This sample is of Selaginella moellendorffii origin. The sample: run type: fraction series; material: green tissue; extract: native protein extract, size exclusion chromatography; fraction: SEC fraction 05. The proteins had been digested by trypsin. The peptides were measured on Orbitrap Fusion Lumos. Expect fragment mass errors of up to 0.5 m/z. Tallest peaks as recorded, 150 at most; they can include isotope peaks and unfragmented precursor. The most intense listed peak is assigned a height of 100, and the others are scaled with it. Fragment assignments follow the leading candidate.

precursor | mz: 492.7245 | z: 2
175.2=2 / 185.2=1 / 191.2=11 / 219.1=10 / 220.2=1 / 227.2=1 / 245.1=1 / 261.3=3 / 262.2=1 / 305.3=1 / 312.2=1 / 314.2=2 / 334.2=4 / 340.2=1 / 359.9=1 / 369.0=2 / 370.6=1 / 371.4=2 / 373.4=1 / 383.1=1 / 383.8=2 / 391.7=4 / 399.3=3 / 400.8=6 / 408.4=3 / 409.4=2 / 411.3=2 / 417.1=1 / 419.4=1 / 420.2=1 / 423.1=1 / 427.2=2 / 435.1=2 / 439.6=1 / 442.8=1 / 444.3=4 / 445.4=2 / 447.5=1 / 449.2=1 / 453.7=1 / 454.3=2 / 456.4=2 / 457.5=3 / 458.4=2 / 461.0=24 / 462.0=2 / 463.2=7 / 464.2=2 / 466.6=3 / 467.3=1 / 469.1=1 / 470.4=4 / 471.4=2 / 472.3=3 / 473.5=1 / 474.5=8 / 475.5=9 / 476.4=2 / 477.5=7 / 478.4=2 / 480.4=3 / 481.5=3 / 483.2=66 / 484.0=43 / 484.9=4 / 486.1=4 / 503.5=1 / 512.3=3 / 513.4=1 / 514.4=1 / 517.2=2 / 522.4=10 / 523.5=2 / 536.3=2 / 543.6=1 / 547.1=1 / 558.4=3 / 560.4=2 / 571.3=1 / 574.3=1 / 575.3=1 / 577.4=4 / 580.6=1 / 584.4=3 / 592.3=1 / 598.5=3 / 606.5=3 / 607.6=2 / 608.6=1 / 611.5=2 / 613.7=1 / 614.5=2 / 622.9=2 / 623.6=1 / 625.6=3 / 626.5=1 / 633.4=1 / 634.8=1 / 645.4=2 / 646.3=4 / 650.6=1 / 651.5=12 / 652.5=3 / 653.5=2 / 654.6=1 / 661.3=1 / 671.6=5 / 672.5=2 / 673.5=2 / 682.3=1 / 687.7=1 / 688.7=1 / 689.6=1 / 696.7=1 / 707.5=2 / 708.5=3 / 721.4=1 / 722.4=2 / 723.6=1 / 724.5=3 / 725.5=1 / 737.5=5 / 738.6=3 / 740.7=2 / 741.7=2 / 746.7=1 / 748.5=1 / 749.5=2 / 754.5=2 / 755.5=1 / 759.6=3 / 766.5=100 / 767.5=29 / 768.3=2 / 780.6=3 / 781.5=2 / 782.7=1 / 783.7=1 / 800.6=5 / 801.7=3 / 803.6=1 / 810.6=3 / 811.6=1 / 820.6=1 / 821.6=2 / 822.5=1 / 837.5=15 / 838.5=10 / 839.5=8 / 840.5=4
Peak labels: y2 +NK at 261.3 | y3 +F at 408.4 | y4 +N at 522.4 | y5 +E at 651.5 | y6 +D at 766.5 | y7 +A at 837.5 | b2 +FA at 219.1 | b3 +D at 334.2 | b4 +E at 463.2 | b5 +N at 577.4 | b6 +F at 724.5 | a2 at 191.2 | b4 iso1 at 464.2 | y4 iso1 at 523.5 | y5 iso1 at 652.5 | b6 iso1 at 725.5 | y6 iso1 at 767.5
First choice: FADENFNK
ID confidence: 0.99
Lower-ranked matches: none in contention
Modified residues: none
Calculated mass: 983.4349 Da
Precursor error: -0.4 ppm
Intensity explained: 34%
Backbone bonds with an ion: 6 of 7
From protein: Peptidyl-prolyl cis-trans isomerase (SELMODRAFT_165790, D8QXE2)
Organism: Selaginella moellendorffii
Precursor neutral mass: 983.434 Da
Residues the ladder does not order: N7-K8